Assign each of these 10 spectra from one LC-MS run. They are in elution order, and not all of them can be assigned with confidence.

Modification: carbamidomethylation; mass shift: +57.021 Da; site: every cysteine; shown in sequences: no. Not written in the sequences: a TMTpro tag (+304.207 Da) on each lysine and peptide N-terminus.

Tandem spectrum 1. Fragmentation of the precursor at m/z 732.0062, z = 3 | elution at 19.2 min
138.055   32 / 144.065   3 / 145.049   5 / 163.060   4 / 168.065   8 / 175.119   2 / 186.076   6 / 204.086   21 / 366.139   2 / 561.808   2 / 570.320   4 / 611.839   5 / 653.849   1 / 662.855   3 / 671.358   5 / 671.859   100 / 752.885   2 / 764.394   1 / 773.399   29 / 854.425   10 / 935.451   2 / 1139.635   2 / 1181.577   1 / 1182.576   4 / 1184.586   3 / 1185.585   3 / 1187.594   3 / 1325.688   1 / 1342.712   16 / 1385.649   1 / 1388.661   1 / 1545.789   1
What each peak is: no assignments
Call: not identified

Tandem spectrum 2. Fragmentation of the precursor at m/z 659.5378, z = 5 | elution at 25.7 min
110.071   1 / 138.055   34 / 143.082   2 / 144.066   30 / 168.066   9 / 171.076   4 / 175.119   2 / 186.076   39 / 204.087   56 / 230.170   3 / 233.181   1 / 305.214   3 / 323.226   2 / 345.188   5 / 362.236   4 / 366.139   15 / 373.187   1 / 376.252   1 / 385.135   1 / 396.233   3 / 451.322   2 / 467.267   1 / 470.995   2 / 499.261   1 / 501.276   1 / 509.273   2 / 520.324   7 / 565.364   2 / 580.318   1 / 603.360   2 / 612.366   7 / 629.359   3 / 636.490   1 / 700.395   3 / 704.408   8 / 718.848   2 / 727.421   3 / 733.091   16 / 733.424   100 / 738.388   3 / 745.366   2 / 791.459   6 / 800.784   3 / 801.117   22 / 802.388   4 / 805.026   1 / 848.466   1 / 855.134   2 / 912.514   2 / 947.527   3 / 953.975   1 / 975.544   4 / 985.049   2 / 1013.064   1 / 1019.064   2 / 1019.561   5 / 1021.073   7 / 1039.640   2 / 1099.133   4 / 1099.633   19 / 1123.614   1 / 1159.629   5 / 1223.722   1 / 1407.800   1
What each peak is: 138.06: ox HexNAc fragment, 144.07: ox HexNAc fragment, 168.07: ox HexNAc-2H2O, 186.08: ox HexNAc-H2O, 204.09: ox HexNAc, 305.21: whole tag, 366.14: ox HexHexNAc, 376.25: b1, 396.23: y4 2+, 451.32: y1, 520.32: b5 2+, 565.36: y2, 580.32: y8 2+, 603.36: b7-H2O 2+, 612.37: b7 2+, 704.41: b9 2+, 733.42: Y0 3+, 791.46: y4, 801.12: Y1 3+, 975.54: y6, 1039.64: b5, 1099.63: Y0 2+, 1159.63: y8, 1223.72: b7, 1407.80: b9
Call: ASGSKPSPSPENK plus O-linked sugar of composition HexNAc3Hex3 (+1095.397 Da), site not determined
Match confidence: 90%

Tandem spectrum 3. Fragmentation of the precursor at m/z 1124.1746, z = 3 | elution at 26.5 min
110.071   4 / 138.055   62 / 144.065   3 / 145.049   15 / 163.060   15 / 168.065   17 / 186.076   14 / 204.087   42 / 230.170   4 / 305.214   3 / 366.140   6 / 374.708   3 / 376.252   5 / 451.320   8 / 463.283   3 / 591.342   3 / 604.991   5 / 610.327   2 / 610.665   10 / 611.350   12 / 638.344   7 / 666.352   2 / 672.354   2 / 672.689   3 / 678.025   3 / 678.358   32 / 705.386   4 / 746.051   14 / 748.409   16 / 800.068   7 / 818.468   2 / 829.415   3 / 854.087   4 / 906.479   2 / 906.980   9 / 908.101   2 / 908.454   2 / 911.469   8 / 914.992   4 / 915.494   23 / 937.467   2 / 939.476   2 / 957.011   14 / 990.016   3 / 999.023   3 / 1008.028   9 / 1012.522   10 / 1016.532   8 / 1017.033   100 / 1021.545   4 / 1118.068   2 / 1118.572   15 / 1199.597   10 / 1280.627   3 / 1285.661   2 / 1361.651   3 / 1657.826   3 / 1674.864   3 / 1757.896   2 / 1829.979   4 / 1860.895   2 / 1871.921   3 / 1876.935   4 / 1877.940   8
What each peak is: 110.07: imm(H), 138.06: ox HexNAc fragment, 144.07: ox HexNAc fragment, 168.07: ox HexNAc-2H2O, 186.08: ox HexNAc-H2O, 204.09: ox HexNAc, 305.21: whole tag, 366.14: ox HexHexNAc, 374.71: y3 2+, 376.25: b1, 451.32: y1, 463.28: b2, 591.34: b3, 610.33: b8 2+, 610.67: Y0 3+, 611.35: y2, 678.36: Y1 3+, 705.39: b4, 746.05: Y2 3+, 748.41: y3, 800.07: Y3 3+, 818.47: b5, 854.09: Y4 3+, 908.10: Y5 3+, 911.47: y4, 915.49: Y0 2+, 1012.52: y5, 1017.03: Y1 2+, 1118.57: Y2 2+, 1199.60: Y3 2+, 1280.63: Y4 2+, 1361.65: b9-H2O, 1829.98: Y0
Call: ASQN[Glycan:HexNAc2Hex7]ITYHCK
Match confidence: 90%
Theoretical neutral mass: 3369.5036 Da | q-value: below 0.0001

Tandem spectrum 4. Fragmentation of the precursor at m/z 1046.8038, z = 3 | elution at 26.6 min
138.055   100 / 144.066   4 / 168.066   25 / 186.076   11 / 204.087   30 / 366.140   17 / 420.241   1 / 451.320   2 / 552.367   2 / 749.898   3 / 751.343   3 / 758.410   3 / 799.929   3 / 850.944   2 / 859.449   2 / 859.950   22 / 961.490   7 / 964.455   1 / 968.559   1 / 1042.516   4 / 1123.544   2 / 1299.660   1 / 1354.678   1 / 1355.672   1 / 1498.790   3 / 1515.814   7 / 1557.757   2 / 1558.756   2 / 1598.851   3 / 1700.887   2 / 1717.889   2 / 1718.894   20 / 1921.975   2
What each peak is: 138.06: ox HexNAc fragment, 144.07: ox HexNAc fragment, 168.07: ox HexNAc-2H2O, 186.08: ox HexNAc-H2O, 204.09: ox HexNAc, 366.14: ox HexHexNAc, 420.24: b1, 451.32: y1, 552.37: y2, 751.34: b4, 758.41: Y0 2+, 859.95: Y1 2+, 961.49: Y2 2+, 964.46: b6, 1042.52: Y3 2+, 1123.54: Y4 2+, 1515.81: Y0, 1718.89: Y1, 1921.98: Y2
Call: DSEDN[Glycan:HexNAc4Hex5]VTK
Match confidence: 90%
Theoretical neutral mass: 3137.3890 Da | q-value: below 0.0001 | Protein's organism: Homo sapiens

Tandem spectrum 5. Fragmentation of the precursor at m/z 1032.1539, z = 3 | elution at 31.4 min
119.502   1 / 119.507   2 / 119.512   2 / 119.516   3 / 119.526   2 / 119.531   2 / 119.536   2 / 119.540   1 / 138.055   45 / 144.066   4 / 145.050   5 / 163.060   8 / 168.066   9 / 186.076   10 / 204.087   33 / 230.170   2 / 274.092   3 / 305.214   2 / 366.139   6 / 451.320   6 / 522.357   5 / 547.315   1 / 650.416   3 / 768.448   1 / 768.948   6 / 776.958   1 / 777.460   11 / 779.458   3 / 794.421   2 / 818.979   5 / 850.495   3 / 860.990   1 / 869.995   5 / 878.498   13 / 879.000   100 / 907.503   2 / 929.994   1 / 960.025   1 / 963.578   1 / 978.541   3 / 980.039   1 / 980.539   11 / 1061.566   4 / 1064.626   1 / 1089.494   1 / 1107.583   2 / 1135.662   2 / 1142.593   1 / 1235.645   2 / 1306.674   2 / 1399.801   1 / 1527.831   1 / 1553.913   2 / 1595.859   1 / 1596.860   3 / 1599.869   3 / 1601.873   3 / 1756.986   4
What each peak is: 138.06: ox HexNAc fragment, 144.07: ox HexNAc fragment, 168.07: ox HexNAc-2H2O, 186.08: ox HexNAc-H2O, 204.09: ox HexNAc, 305.21: whole tag, 366.14: ox HexHexNAc, 451.32: y1, 522.36: y2, 650.42: y3, 777.46: Y0 2+, 779.46: y4, 850.50: y5, 879.00: Y1 2+, 963.58: y6, 980.54: Y2 2+, 1061.57: Y3 2+, 1064.63: y7, 1135.66: y8, 1142.59: Y4 2+, 1553.91: Y0, 1756.99: Y1
Call: N[Glycan:HexNAc2Hex7]ATLAEQAK
Match confidence: 90%
Theoretical neutral mass: 3093.4355 Da | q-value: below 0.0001 | Protein's organism: Homo sapiens

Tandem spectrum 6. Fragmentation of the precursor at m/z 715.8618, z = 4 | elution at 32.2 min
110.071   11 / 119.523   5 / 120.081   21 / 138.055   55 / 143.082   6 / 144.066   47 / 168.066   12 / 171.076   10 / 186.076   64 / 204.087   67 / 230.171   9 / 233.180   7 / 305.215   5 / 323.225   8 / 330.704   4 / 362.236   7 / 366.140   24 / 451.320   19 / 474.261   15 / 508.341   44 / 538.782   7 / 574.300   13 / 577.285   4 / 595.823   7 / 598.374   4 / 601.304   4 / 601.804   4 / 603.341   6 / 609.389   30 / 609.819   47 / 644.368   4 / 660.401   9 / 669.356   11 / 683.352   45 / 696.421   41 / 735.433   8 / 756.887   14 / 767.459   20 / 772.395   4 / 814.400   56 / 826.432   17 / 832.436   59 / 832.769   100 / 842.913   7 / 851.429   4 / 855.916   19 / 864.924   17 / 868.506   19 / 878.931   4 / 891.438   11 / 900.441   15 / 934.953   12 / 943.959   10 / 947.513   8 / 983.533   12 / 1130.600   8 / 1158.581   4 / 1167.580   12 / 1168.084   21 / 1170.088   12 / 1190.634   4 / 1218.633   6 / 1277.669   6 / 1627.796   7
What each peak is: 110.07: imm(H), 120.08: imm(F), 138.06: ox HexNAc fragment, 143.08: int AA, 144.07: ox HexNAc fragment, 168.07: ox HexNAc-2H2O, 186.08: ox HexNAc-H2O, 204.09: ox HexNAc, 305.22: whole tag, 366.14: ox HexHexNAc, 451.32: y1, 474.26: b5 2+, 508.34: y2, 538.78: b6 2+, 574.30: b7 2+, 598.37: b2, 601.30: b8-NH3 2+, 601.80: b8-NH3 2+ isotope, 609.39: y3, 609.82: b8 2+, 683.35: b9 2+, 696.42: y4, 735.43: b3, 756.89: b10 2+, 767.46: y5, 814.40: b11 2+, 832.44: Y0 3+, 832.77: Y0 3+ isotope, 855.92: b12-H2O 2+, 864.92: b12 2+, 868.51: y6, 891.44: b13-H2O 2+, 900.44: b13 2+, 934.95: b14-H2O 2+, 943.96: b14 2+, 947.51: b5, 983.53: y7, 1130.60: y8, 1190.63: a8, 1218.63: b8, 1277.67: y9, 1627.80: b11
Call: HRHPDEAAFFDTASTGK with O-linked sugar of composition HexNAc1Hex1 (+365.132 Da) (unlocalised)
Match confidence: 90%

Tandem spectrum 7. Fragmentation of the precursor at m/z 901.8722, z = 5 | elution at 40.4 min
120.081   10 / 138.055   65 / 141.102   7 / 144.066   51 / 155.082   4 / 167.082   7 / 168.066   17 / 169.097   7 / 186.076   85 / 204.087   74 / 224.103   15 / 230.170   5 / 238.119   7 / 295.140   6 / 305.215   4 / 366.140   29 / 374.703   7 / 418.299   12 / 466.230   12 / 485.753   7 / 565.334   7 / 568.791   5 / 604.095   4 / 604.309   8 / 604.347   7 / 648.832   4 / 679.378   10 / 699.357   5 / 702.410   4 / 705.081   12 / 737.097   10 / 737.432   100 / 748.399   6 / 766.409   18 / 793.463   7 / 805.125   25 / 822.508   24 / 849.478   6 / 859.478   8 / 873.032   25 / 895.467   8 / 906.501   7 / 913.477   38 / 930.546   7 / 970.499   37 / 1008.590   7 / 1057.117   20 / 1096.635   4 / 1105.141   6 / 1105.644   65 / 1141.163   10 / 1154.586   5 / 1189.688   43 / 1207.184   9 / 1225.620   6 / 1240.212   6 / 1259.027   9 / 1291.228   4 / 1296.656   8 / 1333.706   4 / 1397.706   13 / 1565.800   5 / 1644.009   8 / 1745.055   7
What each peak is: 120.08: imm(F), 138.06: ox HexNAc fragment, 141.10: int PA-CO, 144.07: ox HexNAc fragment, 155.08: int GP, 168.07: ox HexNAc-2H2O, 169.10: int PA, 186.08: ox HexNAc-H2O, 204.09: ox HexNAc, 305.22: whole tag, 366.14: ox HexHexNAc, 418.30: b1, 466.23: int PPGVD, 565.33: b2, 679.38: b3, 702.41: b4-CH4SO, 705.08: y14 3+, 737.43: y15 3+, 748.40: b4-H2O, 766.41: b4, 793.46: y17 3+, 822.51: y9 2+, 849.48: b5-CH4SO, 873.03: y10 2+, 895.47: b5-H2O, 906.50: b6-CH4SO, 913.48: b5, 930.55: y11 2+, 970.50: b6, 1008.59: y13 2+, 1057.12: y14 2+, 1096.64: y15-H2O 2+, 1105.64: y15 2+, 1141.16: y16 2+, 1154.59: b8, 1189.69: y17 2+, 1225.62: b9, 1240.21: y18 2+, 1259.03: Y0 3+, 1296.66: b10, 1333.71: b11-CH4SO, 1397.71: b11, 1565.80: b13, 1644.01: y9, 1745.06: y10
Call: IM[Oxidation]NSFGPSAATPAPPGVDTPPPSRPEKK and O-linked sugar of composition HexNAc2Hex2 (+730.264 Da), position not fixed by the fragments
Match confidence: 90%

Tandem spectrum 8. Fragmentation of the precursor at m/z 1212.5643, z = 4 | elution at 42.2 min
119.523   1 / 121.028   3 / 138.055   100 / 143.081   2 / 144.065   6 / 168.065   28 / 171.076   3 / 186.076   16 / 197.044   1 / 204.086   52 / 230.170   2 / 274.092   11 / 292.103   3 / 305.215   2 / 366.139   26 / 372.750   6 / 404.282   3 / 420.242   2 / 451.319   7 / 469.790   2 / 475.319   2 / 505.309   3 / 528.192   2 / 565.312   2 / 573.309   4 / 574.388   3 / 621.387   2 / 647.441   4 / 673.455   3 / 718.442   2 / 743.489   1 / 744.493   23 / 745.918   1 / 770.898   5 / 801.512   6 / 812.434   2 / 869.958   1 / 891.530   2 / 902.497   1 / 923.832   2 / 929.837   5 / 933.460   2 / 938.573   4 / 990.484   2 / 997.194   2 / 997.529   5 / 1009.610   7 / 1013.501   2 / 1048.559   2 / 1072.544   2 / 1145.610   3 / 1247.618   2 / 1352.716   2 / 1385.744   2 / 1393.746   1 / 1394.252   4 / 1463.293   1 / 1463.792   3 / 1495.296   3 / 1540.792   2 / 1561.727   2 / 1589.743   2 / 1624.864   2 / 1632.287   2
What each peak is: 138.06: ox HexNAc fragment, 144.07: ox HexNAc fragment, 168.07: ox HexNAc-2H2O, 186.08: ox HexNAc-H2O, 204.09: ox HexNAc, 305.22: whole tag, 366.14: ox HexHexNAc, 372.75: y4 2+, 404.28: b1, 451.32: y1, 469.79: b6 2+, 475.32: b2, 505.31: b7 2+, 528.19: ox Hex2HexNAc, 574.39: b3, 647.44: y3, 673.46: b4, 744.49: y4, 745.92: b12-H2O 2+, 801.51: b5, 812.43: b13 2+, 891.53: y5, 938.57: b6, 997.19: Y1 3+, 997.53: Y1 3+ isotope, 1009.61: b7, 1013.50: b17-NH3 2+, 1393.75: Y0 2+, 1394.25: Y0 2+ isotope, 1495.30: Y1 2+
Call: VAVVQHAPSESVDNASM[Oxidation]PPVK with an N-glycan of about 2061 Da, composition not settled
Match confidence: 90%

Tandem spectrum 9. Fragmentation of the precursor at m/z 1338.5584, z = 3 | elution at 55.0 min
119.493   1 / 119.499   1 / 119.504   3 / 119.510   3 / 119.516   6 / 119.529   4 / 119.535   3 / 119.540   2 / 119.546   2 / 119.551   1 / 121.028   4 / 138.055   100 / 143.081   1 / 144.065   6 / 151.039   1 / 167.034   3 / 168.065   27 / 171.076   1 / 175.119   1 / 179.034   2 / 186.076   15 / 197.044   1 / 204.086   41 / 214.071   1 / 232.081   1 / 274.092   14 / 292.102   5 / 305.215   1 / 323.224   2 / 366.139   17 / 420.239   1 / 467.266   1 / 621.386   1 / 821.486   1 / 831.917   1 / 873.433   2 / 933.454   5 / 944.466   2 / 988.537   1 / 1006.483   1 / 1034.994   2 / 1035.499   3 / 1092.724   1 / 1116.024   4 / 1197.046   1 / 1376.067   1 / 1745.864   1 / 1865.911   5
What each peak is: 138.06: ox HexNAc fragment, 144.07: ox HexNAc fragment, 168.07: ox HexNAc-2H2O, 175.12: y1, 186.08: ox HexNAc-H2O, 204.09: ox HexNAc, 274.09: ox NeuAc-H2O, 292.10: ox NeuAc, 305.22: whole tag, 366.14: ox HexHexNAc, 420.24: b1, 831.92: Y0 2+, 933.45: y8, 944.47: b5, 1006.48: Y1+Fuc 2+, 1034.99: Y2 2+, 1035.50: Y2 2+ isotope, 1116.02: Y3 2+, 1197.05: Y4 2+, 1865.91: Y1
Call: DFYVDEN[Glycan:HexNAc4Hex5Fuc1NeuAc2]TTVR
Match confidence: 90%
Theoretical neutral mass: 4012.6525 Da | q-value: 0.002 | Protein's organism: Homo sapiens

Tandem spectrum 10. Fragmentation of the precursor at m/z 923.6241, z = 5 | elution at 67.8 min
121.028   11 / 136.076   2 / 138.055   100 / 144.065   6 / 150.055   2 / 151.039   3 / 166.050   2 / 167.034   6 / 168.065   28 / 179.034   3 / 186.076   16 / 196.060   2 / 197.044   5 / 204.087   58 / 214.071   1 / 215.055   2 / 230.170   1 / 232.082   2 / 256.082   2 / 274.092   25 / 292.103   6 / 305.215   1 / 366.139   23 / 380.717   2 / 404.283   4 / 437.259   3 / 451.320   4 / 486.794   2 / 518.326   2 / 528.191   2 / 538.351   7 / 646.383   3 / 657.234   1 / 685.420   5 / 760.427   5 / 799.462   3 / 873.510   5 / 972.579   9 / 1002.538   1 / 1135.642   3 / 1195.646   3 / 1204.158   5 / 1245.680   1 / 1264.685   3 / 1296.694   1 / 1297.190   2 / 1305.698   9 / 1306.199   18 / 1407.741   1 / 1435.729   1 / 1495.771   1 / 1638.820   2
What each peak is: 136.08: imm(Y), 138.06: ox HexNAc fragment, 144.07: ox HexNAc fragment, 168.07: ox HexNAc-2H2O, 186.08: ox HexNAc-H2O, 204.09: ox HexNAc, 274.09: ox NeuAc-H2O, 292.10: ox NeuAc, 305.22: whole tag, 366.14: ox HexHexNAc, 404.28: b1, 451.32: y1, 518.33: b2, 528.19: ox Hex2HexNAc, 538.35: y2, 646.38: b3, 657.23: ox HexHexNAcNeuAc, 685.42: y3, 760.43: b4, 799.46: y4, 873.51: b5, 972.58: b6, 1135.64: b7, 1204.16: Y0 2+, 1264.69: b8, 1305.70: Y1 2+, 1306.20: Y1 2+ isotope, 1435.73: y10, 1495.77: b11
Call: VNQNLVYESGSLN[Glycan:HexNAc4Hex5NeuAc2]FSK as its M+2 isotope
Match confidence: 90%
Theoretical neutral mass: 4611.0765 Da | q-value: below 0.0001 | Protein's organism: Homo sapiens

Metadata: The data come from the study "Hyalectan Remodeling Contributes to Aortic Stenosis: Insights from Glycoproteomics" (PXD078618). The specimen is from Homo sapiens. The sample: material: aortic valve leaflet; extract: guanidine HCl extract, glycopeptide enriched (HILIC-Z); multiplexed groups: control valve, noncalcified and calcified regions of diseased valve, pooled reference. Proteolysis: trypsin. Spectra were acquired by HCD fragmentation; the instrument was Orbitrap Ascend.